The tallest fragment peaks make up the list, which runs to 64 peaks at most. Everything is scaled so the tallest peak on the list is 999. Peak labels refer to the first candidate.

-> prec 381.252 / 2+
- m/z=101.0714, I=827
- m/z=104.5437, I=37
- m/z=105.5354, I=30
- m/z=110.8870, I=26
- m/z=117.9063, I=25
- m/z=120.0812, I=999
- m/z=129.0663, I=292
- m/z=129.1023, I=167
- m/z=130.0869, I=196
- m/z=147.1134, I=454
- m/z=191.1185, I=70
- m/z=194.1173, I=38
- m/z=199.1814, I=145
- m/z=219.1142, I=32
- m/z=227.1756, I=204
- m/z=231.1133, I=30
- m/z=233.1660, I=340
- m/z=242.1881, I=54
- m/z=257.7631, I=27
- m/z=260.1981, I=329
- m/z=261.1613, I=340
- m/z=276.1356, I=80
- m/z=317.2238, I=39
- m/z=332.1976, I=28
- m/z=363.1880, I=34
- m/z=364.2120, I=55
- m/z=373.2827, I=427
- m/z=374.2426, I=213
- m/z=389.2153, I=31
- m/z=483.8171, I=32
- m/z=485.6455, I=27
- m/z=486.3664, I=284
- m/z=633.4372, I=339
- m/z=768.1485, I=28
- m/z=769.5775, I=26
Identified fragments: {"y1": 147.11, "y2": 260.20, "y3": 373.28, "y4": 486.37, "y5": 633.44, "y5++": 317.22, "b2": 129.07, "b3": 276.14, "y1-H2O": 129.10, "y1-NH3": 130.09, "y2-H2O": 242.19, "a2": 101.07, "int. AF-CO": 191.12, "int. IL-CO": 199.18, "int. AF": 219.11, "int. IL": 227.18, "int. FI-CO": 233.17, "int. FI": 261.16, "int. AFI": 332.20, "int. FIL": 374.24, "imm(F)": 120.08}
Likeliest peptide: GAFILIK
P(correct): 0.99
Other candidates: none in contention
Theoretical neutral mass: 760.4847 Da
Bonds covered: 5 of 6
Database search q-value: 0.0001
Species: Saccharomyces cerevisiae
Observed mass: 760.489 Da

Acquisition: Sample species: Saccharomyces cerevisiae. The sample: material: mitochondria; genotype: wild type; method: Orbitrap Exploris 480, DDA positive mode. The peptides come from proteins digested with trypsin. Fragmentation was carried out by HCD.